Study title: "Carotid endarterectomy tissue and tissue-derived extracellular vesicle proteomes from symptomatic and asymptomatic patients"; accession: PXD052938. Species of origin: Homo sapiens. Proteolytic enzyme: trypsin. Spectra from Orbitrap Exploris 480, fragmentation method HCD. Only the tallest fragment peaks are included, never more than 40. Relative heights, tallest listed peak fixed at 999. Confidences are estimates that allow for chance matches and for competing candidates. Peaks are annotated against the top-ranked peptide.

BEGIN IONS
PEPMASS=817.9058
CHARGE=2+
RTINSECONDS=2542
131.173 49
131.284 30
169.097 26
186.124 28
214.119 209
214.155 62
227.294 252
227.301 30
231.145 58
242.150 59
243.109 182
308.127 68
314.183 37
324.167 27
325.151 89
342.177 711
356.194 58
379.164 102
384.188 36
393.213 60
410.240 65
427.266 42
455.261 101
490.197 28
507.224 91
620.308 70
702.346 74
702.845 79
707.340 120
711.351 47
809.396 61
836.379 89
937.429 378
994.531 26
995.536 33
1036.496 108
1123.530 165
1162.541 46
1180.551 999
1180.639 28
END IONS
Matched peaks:
- a2, 186.124
- b2, 214.119
- internal QI-CO, 214.155
- internal QI, 242.150
- internal NQ, 243.109
- a3, 314.183
- b3-H2O, 324.167
- b3-NH3, 325.151
- b3, 342.177
- internal NQI, 356.194
- a4, 427.266
- b4, 455.261
- y4-NH3, 490.197
- y4, 507.224
- y5, 620.308
- y13-H2O++, 702.346
- y13-H2O++ M+1, 702.845
- y6, 707.340
- y13++, 711.351
- prec-NH3++, 809.396
- y7, 836.379
- y8, 937.429
- y9, 1036.496
- y10, 1123.530
- y11-H2O, 1162.541
- y11, 1180.551
Rank 1: VNQIGSVTESLQ[+0.9840]AC[+57.0215]K 65%; VNQIGSVTESIQ[+0.9840]AC[+57.0215]K 5%; something unlisted 30%
Neutral mass: 1633.797 Da